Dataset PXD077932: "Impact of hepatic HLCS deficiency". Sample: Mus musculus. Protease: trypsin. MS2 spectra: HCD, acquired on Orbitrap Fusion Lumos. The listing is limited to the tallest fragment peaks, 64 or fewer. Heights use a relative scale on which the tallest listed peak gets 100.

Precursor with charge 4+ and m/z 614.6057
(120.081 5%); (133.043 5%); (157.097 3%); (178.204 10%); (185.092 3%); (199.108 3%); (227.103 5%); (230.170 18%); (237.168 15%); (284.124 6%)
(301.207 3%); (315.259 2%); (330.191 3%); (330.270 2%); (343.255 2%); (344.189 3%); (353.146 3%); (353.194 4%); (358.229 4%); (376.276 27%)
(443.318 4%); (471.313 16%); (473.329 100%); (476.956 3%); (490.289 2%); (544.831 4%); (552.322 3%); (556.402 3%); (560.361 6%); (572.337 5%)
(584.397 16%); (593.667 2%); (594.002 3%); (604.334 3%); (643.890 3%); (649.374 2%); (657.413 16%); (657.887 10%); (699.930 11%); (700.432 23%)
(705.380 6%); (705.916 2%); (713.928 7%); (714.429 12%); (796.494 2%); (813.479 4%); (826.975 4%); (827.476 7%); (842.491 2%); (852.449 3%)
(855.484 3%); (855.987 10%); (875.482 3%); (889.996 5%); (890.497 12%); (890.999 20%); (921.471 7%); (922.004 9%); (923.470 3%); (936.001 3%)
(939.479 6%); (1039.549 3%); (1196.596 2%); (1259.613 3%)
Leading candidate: [+229.1629]-AGLLPNHRPQLPEGC[+57.0215]LPK[+229.1629] [near certain, 99%]
Mods: a TMT 6/10/11-plex tag on the N-terminus, carbamidomethylation on C15 and a TMT 6/10/11-plex tag on K18
Molecular formula: C104[13C]8H185N29[15N]2O28S
Error: +0.1 ppm
Cleavages seen: 10 of 17
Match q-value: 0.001
Protein: Large ribosomal subunit protein mL66 (Mrps18a, Q99N85)
Position in protein: 125-142
Protein's organism: Mus musculus
Neutral mass: 2454.394 Da
Residues the ladder does not order: P5-R8, P9-L11, P12-E13, C15-L16
Peak assignments: imm. C(cam) (133.043) | int(PE-CO) (199.108) | int(PE) (227.103) | tag ion (230.170) | y2²⁺ (237.168) | int(PEG) (284.124) | b1 (301.207) | b2 (358.229) | y1 (376.276) | a3 (443.318) | b3 (471.313) | y2 (473.329) | b8²⁺ (544.831) | a4 (556.402) | b4 (584.397) | b11²⁺ (713.928) | b13²⁺ (826.975) | b13²⁺ isotope (827.476) | b14²⁺ (855.484)
Apparently also in the isolation window: [+229.1629]-IM[+15.9949]NTFSVM[+15.9949]PSPK[+229.1629], charge 3, m/z 614.67; its peaks: b2 (490.289) | y3 (560.361) | b3 (604.334) | y4 (657.413) | b4 (705.380) | b5 (852.449) | b6 (939.479)